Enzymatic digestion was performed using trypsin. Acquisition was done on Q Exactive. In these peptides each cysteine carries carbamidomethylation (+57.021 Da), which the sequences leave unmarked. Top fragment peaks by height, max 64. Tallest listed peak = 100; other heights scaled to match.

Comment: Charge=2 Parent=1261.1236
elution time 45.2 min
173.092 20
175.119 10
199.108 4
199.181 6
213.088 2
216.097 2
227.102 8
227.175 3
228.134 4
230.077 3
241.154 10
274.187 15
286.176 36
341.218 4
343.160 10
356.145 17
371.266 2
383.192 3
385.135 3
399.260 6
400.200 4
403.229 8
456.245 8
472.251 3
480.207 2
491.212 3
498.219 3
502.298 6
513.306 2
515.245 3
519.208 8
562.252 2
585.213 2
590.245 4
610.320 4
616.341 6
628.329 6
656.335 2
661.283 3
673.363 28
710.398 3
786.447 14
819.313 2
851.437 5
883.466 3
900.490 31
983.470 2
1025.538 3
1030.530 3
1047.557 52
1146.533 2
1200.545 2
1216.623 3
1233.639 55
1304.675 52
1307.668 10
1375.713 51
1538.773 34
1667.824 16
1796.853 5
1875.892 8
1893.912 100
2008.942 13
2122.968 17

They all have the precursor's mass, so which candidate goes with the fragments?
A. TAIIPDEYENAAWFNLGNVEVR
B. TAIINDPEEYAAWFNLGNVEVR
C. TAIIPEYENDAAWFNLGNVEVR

B

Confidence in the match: 0.99
Marked peaks: 1893.912 is y16+ | 1233.639 is y10+ | 1047.557 is y9+ | 1304.675 is y11+ | 1375.713 is y12+ | 286.176 is b3+ | 1538.773 is y13+ | 900.490 is y8+ | 673.363 is y6+ | 173.092 is b2+ | 2122.968 is y18+ | 356.145 is internal-PEE | 1667.824 is y14+ | 274.187 is y2+ | 786.447 is y7+ | 2008.942 is y17+ | 343.160 is internal-IND | 175.119 is y1+ | 456.245 is internal-IIND | 1875.892 is y16-H2O+ | 227.102 is internal-PE | 403.229 is y3+ | 519.208 is internal-PEEY | 628.329 is b6+ | 199.181 is internal-II-CO | 502.298 is y4+ | 616.341 is y5+ | 399.260 is b4+ | 1796.853 is y15+ | 610.320 is b6-H2O+ | 341.218 is internal-IIN | 590.245 is internal-PEEYA | 228.134 is internal-IN | 199.108 is internal-PE-CO | 883.466 is y8-NH3+ | 661.283 is internal-PEEYAA | 227.175 is internal-II | 1030.530 is y9-NH3+ | 230.077 is internal-ND | 1200.545 is b11-NH3+ | 983.470 is b9+ | 371.266 is a4+ | 513.306 is b5+ | 656.335 is y6-NH3+ | 1146.533 is b10+ | 213.088 is internal-DP